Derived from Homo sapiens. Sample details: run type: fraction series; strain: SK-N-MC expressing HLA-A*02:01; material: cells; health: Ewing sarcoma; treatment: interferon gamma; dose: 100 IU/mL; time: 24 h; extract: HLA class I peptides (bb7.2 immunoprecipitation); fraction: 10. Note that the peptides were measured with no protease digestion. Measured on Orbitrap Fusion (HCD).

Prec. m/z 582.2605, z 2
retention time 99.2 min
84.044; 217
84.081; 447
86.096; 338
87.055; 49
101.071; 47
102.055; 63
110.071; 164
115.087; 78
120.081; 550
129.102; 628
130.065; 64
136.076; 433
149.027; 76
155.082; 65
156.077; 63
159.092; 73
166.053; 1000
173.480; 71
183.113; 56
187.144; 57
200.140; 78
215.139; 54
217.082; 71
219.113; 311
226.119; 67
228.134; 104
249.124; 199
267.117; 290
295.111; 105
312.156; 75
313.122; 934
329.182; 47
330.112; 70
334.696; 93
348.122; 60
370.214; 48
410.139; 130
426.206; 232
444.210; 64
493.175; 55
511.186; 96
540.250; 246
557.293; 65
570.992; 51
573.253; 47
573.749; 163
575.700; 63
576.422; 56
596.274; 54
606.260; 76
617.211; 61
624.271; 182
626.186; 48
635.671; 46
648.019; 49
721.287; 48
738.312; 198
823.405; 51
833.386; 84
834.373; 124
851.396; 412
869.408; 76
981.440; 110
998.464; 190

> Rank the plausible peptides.
YMDTLNIFM(ox)
Confidence in the match: 0.99

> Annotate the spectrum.
immonium L/I at 86.096, immonium N at 87.055, y1-CH4SO at 102.055, immonium F at 120.081, immonium Y at 136.076, y1 at 166.053, internal-TL-CO at 187.144, internal-LN-CO at 200.140, internal-TL at 215.139, internal-DT at 217.082, internal-LN at 228.134, y2-CH4SO at 249.124, a2 at 267.117, b2 at 295.111, y2 at 313.122, internal-TLN at 329.182, internal-MDT-H2O at 330.112, internal-MDT at 348.122, b3 at 410.139, y3 at 426.206, internal-DTLN at 444.210, b4-H2O at 493.175, b4 at 511.186, y4 at 540.250, p-H2O++ at 573.253, p-NH3++ at 573.749, a5 at 596.274, b5-H2O at 606.260, b5 at 624.271, b6-NH3 at 721.287, b6 at 738.312, a7 at 823.405, b7-H2O at 833.386, b7-NH3 at 834.373, b7 at 851.396, y7 at 869.408, b8-NH3 at 981.440, b8 at 998.464

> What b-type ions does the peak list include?
b2, b3, b4, b5, b6, b7 and b8.

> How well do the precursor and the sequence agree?
theoretical_mz=582.2592; error=+2.2 ppm.

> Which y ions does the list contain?
y1, y2, y3, y4 and y7.